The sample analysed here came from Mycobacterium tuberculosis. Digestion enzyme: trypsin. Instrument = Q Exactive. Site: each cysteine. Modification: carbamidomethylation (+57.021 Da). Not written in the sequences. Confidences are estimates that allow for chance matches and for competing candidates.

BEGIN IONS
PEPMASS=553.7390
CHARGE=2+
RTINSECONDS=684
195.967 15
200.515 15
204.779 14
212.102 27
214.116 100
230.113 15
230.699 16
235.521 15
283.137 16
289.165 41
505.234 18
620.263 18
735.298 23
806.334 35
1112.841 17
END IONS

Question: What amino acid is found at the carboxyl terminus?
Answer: The residue is arginine (R).

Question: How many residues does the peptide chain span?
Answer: 11 residues in total.

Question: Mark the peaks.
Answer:
* 289.165 = y2
* 505.234 = y4
* 620.263 = y5
* 735.298 = y6
* 806.334 = y7
* 230.113 = b3
* 212.102 = b3-H2O
* 283.137 = b4-H2O

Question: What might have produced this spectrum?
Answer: AGTAADDTDNR
Certainty: 99%
Alternative assignments: none found